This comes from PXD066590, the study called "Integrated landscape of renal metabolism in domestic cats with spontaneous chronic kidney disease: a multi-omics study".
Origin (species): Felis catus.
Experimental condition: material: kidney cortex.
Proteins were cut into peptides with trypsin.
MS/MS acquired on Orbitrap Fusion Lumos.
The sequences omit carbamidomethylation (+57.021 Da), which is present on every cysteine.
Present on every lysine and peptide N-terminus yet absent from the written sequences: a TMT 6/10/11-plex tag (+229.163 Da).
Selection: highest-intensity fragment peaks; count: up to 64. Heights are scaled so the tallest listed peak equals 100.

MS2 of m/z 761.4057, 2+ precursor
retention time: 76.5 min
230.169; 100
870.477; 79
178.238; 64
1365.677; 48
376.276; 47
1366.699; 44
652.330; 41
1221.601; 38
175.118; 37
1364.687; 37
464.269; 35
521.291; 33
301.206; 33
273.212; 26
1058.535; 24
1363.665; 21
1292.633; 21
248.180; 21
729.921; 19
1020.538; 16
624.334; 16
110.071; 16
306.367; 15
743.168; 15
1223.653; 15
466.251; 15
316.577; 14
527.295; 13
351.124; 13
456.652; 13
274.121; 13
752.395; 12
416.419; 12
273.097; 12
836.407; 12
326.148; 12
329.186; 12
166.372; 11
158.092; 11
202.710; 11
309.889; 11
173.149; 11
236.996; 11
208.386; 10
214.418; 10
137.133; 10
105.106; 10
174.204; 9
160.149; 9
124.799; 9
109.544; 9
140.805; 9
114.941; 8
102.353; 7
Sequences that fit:
- AYGMPSLAAAGQR [99%]
Molecular formula: C63[13C]4H109N18[15N]O19S | Calculated mass: 1520.7972 Da | Mass error: -0.3 ppm | Share of listed intensity explained: 44% | Backbone bonds with an ion: 7 of 12 | Source protein: Adenosine deaminase (ADA, A0ABI7YI20) | Residues: 350-362 | Species: Felis catus | Neutral mass: 1520.797 Da
Annotation: 158.092 y1-NH3+ | 175.118 y1+ | 230.169 intact tag | 273.212 a1+ | 301.206 b1+ | 464.269 b2+ | 521.291 b3+ | 624.334 a4+ | 652.330 b4+ | 752.395 parent-H2O++ | 836.407 b6+ | 870.477 y9+ | 1020.538 b8+ | 1058.535 y11+ | 1221.601 y12+